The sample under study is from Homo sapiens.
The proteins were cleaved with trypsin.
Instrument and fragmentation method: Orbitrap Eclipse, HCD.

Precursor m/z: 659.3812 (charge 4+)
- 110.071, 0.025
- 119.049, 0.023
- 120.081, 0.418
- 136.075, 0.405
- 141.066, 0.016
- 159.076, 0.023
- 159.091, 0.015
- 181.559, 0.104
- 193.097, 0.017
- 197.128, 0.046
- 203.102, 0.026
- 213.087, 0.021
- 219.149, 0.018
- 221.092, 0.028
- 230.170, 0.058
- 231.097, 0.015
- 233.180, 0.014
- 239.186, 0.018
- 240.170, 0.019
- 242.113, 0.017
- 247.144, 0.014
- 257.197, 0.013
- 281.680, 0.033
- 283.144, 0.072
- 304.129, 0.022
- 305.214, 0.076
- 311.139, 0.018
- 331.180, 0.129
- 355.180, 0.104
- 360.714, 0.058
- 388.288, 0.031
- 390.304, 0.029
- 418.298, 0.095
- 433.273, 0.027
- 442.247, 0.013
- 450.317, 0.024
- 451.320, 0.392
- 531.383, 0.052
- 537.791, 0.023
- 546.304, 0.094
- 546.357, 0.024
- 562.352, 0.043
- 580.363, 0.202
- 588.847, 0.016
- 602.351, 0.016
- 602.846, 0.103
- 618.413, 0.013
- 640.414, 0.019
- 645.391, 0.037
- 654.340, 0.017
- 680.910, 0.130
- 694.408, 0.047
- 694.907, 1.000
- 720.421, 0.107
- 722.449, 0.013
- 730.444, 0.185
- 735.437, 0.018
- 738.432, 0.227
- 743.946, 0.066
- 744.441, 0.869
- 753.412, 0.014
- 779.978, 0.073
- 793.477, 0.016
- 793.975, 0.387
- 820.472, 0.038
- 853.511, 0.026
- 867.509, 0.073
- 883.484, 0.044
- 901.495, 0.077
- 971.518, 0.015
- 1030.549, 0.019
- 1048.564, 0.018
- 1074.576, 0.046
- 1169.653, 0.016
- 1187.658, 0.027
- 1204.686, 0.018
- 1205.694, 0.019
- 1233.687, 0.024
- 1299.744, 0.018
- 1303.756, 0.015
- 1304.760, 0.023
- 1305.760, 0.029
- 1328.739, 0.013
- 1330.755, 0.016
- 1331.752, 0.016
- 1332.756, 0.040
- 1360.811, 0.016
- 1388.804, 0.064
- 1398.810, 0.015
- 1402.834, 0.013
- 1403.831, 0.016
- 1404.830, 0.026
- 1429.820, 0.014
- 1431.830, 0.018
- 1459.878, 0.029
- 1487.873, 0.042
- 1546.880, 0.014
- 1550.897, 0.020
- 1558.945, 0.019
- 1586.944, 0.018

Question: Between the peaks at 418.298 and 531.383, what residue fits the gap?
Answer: They sit 113.085 apart, and that matches leucine or isoleucine (L/I) (residue mass 113.084).

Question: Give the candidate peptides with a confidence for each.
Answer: [+304.2071]-IISSDRDLLAVVFYGTEK[+304.2071] (0.99)

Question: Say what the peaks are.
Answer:
ion	m/z
imm F	120.081
imm Y	136.075
internal-GT-18	141.066
internal-GT	159.076
internal-YG-28	193.097
internal-TE-28	203.102
internal-TE-18	213.087
internal-VF-28	219.149
internal-YG	221.092
internal-TE	231.097
internal-VF	247.144
y2-18^2	281.680
internal-FY-28	283.144
tag ion	305.214
internal-FY	311.139
y4-18^2	360.714
a1	390.304
b1	418.298
y5-18^2	442.247
y1	451.320
b2	531.383
b7-17^2	537.791
b7^2	546.304
y2-18	562.352
y2	580.363
b8^2	602.846
b3	618.413
b10^2	694.907
y4-18	720.421
b11-18^2	735.437
y4	738.432
b11^2	744.441
b12^2	793.975
b5	820.472
b13^2	867.509
y5-18	883.484
y5	901.495
y6-18	1030.549
y6	1048.564
b7-17	1074.576
b8-17	1187.658
b8	1204.686
b8 M+1	1205.694
a10	1360.811
b10	1388.804
a11	1459.878
b11	1487.873
a12	1558.945
b12	1586.944